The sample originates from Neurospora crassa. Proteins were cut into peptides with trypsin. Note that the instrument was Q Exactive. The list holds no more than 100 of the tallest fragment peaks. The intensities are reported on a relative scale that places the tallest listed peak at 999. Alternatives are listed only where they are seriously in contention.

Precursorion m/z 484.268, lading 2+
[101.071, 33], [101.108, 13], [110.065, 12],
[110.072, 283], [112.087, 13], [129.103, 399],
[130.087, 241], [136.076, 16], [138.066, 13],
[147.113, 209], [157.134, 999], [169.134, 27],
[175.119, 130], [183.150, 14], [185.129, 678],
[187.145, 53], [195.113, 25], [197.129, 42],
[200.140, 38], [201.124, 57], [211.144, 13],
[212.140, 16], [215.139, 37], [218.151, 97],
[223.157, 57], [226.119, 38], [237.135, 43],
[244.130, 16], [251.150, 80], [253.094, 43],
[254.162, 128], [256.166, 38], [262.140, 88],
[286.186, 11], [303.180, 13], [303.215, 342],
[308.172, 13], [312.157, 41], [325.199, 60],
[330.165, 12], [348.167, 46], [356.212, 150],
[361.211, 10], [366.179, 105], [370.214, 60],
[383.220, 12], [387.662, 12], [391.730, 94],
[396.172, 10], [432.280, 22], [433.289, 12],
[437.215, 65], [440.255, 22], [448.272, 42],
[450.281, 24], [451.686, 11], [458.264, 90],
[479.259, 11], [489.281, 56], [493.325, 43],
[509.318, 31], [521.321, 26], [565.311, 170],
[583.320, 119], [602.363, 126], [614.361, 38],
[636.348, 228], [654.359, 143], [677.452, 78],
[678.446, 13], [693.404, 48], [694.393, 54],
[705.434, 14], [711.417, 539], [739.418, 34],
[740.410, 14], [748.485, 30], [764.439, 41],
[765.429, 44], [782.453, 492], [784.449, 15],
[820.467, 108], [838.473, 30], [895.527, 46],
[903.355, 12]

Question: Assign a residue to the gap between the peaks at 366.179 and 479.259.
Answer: Observed difference: 113.080. Matching residue: leucine or isoleucine (L/I). Residue mass: 113.084.

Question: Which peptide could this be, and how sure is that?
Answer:
- DLHLADKR - 99%

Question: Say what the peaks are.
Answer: 303.22: y2 | 110.07: H immonium | 175.12: y1 | 602.36: y5 | 366.18: b3 | 370.21: y6++ | 201.12: a2 | 489.28: y4 | 348.17: b3-H2O | 739.42: y6 | 112.09: R-NH3 immonium | 101.11: K immonium | 479.26: b4 | 286.19: y2-NH3 | 361.21: y6-H2O++

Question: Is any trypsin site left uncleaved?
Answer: 1: after K7.

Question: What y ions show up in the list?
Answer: y1, y2, y4, y5 and y6.

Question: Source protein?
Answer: nitric oxide dioxygenase (NCU10051, Q7S074), residues 416 to 423.